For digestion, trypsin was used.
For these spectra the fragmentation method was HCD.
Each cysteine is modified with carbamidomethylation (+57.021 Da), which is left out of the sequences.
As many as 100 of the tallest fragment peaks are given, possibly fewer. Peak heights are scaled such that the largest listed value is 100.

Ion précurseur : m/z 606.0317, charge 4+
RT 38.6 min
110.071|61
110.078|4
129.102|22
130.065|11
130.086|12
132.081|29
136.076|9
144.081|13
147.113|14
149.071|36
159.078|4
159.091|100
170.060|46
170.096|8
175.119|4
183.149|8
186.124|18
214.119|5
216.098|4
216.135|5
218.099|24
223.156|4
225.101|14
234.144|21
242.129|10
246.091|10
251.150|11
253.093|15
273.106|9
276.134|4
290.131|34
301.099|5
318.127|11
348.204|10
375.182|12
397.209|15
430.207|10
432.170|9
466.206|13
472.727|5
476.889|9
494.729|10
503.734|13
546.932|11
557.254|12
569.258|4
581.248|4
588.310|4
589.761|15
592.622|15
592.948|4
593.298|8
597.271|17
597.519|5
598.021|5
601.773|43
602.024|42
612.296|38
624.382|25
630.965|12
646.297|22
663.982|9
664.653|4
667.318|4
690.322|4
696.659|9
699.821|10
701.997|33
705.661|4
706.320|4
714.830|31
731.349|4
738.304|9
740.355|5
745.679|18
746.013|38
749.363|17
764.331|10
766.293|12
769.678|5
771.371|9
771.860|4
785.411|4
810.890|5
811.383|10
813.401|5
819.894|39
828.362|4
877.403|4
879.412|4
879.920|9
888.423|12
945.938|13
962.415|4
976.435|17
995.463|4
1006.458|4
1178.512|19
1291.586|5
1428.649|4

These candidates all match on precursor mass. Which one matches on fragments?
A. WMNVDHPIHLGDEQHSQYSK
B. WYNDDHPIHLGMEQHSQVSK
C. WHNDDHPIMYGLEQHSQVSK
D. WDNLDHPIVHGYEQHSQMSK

The answer is WMNVDHPIHLGDEQHSQYSK, option A. How many b and y ions match? 29 for A, 7 for B, 3 for C and 4 for D.

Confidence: near certain
Peak labels: Imm-H = 110.071 | y1-H2O = 129.102 | y1-NH3 = 130.086 | Imm-Y = 136.076 | y1 = 147.113 | Imm-W = 159.091 | internal NV-CO = 186.124 | internal NV = 214.119 | internal SQ = 216.098 | y2-H2O = 216.135 | internal IH-CO = 223.156 | y2 = 234.144 | internal MN = 246.091 | internal IH = 251.150 | internal DH = 253.093 | a2 = 290.131 | b2 = 318.127 | internal HPI = 348.204 | y6++ = 375.182 | y3 = 397.209 | y7-H2O++ = 430.207 | b3 = 432.170 | internal NVDH = 466.206 | y12+++ = 476.889 | y8-H2O++ = 494.729 | y8++ = 503.734 | y14+++ = 546.932 | b9-NH3++ = 557.254 | y10-NH3++ = 581.248 | y10++ = 589.761 | y15+++ = 592.622 | p-NH3++++ = 601.773 | p-NH3++++ M+1 = 602.024 | y5 = 612.296 | y16+++ = 630.965 | y11++ = 646.297 | y17+++ = 663.982 | b12-NH3++ = 699.821 | y18+++ = 701.997 | y12-NH3++ = 706.320 | y12++ = 714.830 | y6-H2O = 731.349 | y19+++ = 745.679 | y19+++ M+1 = 746.013 | y6 = 749.363 | b13-NH3++ = 764.331 | b6-NH3 = 766.293 | y13++ = 771.371 | y14-H2O++ = 810.890 | y14-NH3++ = 811.383 | y14++ = 819.894 | b14-NH3++ = 828.362 | y7 = 877.403 | y15-H2O++ = 879.412 | y15-NH3++ = 879.920 | y15++ = 888.423 | y16++ = 945.938 | b8-NH3 = 976.435 | y17++ = 995.463 | y8 = 1006.458 | y10 = 1178.512 | y11 = 1291.586 | y12 = 1428.649